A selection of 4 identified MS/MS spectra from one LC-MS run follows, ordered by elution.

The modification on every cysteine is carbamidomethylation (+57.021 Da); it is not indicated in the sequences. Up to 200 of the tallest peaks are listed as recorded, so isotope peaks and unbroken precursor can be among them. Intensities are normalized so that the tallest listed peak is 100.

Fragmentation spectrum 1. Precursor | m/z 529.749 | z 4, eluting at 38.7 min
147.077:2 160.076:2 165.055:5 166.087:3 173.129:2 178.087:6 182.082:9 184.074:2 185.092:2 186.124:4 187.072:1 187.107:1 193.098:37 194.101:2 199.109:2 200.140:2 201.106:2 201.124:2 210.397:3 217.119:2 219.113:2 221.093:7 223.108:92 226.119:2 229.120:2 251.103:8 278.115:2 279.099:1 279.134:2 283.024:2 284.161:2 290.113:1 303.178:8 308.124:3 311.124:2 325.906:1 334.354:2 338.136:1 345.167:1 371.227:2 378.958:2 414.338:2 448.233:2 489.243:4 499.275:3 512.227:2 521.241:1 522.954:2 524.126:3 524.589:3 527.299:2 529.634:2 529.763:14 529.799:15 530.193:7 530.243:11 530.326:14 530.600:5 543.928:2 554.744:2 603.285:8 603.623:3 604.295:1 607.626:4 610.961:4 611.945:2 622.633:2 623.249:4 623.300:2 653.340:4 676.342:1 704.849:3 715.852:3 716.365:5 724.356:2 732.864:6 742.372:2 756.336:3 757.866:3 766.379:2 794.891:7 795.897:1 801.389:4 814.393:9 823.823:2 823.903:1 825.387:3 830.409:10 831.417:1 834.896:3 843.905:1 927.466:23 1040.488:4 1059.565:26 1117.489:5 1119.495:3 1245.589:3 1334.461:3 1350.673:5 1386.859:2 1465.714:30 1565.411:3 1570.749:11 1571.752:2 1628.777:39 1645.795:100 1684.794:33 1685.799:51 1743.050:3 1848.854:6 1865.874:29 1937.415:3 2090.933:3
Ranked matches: {"SYGYGGTGKKSTNSRFENY": "99%"}
Ions assigned: 182.082 is y1, 186.124 is GK internal, 193.098 is YG-CO internal, 194.101 is YG-CO internal+i, 221.093 is YG internal, 223.108 is a2, 251.103 is b2, 278.115 is y2-H2O, 279.099 is y2-NH3, 290.113 is b3-H2O, 308.124 is b3, 607.626 is b17^3, 622.633 is y17^3, 623.300 is y10^2, 715.852 is y12^2, 757.866 is y13-NH3^2, 766.379 is y13^2, 794.891 is y14^2, 814.393 is y15-H2O^2, 1117.489 is y9, 1245.589 is y10, 1628.777 is y15-NH3, 1645.795 is y15, 1848.854 is y17-NH3, 1865.874 is y17

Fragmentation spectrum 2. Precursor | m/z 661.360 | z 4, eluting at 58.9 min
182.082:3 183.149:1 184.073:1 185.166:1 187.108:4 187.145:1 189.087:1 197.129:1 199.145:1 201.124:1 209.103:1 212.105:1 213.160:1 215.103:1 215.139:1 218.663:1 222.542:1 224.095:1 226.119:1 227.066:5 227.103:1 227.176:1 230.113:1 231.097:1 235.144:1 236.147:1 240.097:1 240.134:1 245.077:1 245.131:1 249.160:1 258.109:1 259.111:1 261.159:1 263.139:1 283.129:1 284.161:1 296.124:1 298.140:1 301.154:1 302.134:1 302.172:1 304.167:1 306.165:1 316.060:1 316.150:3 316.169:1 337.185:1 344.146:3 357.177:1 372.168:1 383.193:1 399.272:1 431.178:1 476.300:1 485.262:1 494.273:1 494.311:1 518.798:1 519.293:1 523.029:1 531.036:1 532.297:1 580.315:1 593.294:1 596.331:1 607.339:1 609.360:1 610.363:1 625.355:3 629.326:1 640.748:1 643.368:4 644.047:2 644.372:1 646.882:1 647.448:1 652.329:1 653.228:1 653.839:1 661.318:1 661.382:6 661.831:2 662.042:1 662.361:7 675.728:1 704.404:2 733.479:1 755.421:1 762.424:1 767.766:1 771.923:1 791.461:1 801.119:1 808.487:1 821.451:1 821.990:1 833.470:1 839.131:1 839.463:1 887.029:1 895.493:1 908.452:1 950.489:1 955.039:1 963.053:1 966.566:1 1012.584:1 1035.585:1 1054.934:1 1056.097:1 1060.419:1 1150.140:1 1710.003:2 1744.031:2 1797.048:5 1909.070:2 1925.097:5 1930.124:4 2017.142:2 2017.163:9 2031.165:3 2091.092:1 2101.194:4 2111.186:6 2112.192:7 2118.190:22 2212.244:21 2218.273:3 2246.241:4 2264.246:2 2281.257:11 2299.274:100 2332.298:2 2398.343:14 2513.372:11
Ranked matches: {"[Acetyl]-SDVSTSVQSKFARLAKKKENITY": "90%"}
Ions assigned: 182.082 is y1, 187.108 is VS internal, 187.145 is IT-CO internal, 189.087 is ST internal, 197.129 is IT-H2O internal, 215.103 is DV internal, 215.139 is IT internal, 227.066 is b2-H2O, 245.077 is b2, 283.129 is y2, 302.134 is DVS internal, 316.150 is a3, 344.146 is b3, 357.177 is ENI internal, 431.178 is b4, 704.404 is y18^3, 791.461 is y13^2, 895.493 is y7, 963.053 is y16^2, 1012.584 is y17^2, 1056.097 is y18^2, 1150.140 is y20^2, 1710.003 is y14, 1797.048 is y15, 1925.097 is y16, 2111.186 is y18, 2112.192 is y18+i, 2212.244 is y19, 2281.257 is y20-H2O, 2299.274 is y20, 2398.343 is y21, 2513.372 is y22

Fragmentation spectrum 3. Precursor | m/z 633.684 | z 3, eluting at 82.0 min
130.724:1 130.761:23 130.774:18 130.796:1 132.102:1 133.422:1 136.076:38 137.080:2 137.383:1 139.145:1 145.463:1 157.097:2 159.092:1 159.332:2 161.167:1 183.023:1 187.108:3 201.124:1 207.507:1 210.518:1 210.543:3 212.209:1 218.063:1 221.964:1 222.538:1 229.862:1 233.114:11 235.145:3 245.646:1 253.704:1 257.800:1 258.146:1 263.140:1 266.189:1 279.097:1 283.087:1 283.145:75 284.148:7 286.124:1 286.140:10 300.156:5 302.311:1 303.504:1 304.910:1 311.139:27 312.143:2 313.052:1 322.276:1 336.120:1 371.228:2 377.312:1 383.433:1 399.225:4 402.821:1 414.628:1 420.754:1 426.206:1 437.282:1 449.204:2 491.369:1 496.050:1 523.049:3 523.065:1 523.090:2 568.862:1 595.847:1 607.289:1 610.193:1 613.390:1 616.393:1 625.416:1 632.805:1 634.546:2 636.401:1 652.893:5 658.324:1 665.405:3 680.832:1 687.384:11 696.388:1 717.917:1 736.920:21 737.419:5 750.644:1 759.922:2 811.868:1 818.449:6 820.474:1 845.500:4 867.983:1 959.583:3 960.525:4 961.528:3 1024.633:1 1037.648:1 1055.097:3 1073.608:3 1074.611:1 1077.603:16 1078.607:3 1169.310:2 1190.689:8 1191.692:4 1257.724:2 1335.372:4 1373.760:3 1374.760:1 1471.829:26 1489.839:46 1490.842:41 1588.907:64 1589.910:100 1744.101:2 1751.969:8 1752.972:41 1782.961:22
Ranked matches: {"FYVGEIIGKRGIIGYDV": "90%"}
Ions assigned: 136.076 is imm. Y, 137.080 is imm. Y+i, 157.097 is VG internal, 233.114 is y2, 235.145 is YV-CO internal, 263.140 is YV internal, 279.097 is YD internal, 283.145 is a2, 284.148 is a2+i, 286.140 is VGE internal, 300.156 is GEI internal, 311.139 is b2, 312.143 is b2+i, 336.120 is GYD internal, 399.225 is VGEI internal, 449.204 is YVGE internal, 595.847 is y11^2, 867.983 is y16-NH3^2, 1077.603 is y10, 1078.607 is y10+i, 1190.689 is y11, 1191.692 is y11+i, 1471.829 is y14-H2O, 1489.839 is y14, 1490.842 is y14+i, 1588.907 is y15, 1589.910 is y15+i, 1751.969 is y16

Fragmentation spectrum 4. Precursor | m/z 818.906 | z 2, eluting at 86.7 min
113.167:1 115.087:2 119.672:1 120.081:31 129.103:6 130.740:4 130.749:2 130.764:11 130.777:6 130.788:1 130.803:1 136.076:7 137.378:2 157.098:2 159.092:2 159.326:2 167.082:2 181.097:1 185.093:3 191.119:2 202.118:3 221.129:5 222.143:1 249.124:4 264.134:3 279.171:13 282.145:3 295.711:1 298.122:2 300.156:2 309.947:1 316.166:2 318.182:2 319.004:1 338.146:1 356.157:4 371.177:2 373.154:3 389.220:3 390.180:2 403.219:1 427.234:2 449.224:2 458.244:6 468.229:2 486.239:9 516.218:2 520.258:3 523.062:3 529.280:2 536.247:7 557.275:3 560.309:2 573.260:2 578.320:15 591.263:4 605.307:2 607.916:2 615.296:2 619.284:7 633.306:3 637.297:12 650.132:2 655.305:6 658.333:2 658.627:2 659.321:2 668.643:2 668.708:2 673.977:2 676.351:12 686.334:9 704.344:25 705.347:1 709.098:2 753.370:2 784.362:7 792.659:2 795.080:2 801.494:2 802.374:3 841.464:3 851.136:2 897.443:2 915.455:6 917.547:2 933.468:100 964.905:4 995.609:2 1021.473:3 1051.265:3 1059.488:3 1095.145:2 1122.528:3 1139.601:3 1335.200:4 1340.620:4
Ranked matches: {"FAPSMGLPGGGSPTTFL": "90%"}
Ions assigned: 120.081 is imm. F, 157.098 is PS-CO internal, 167.082 is PS-H2O internal, 185.093 is PS internal, 191.119 is a2, 221.129 is TF-CO internal, 249.124 is TF internal, 279.171 is y2, 282.145 is PTT-H2O internal, 300.156 is PTT internal, 316.166 is b3, 356.157 is PGGGS internal, 373.154 is PSMG internal, 486.239 is PSMGL internal, 560.309 is y5-H2O, 578.320 is y5, 591.263 is b6, 676.351 is a7, 686.334 is b7-H2O, 704.344 is b7, 705.347 is b7+i, 933.468 is y10, 1059.488 is b12, 1340.620 is b15-H2O

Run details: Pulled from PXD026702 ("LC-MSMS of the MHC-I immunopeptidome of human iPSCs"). In terms of species, the sample is from Homo sapiens. Cell pellets lysed in detergent buffer, MHC-I complexes immunoprecipitated with W6/32 beads, acid-eluted, peptides desalted on C18 stage tips; nanoLC C18 (56 or 106 min gradient) on Q Exactive HF, positive mode, top-20 DDA. No protease digestion was performed before the peptides were measured. Data acquired on Q Exactive HF.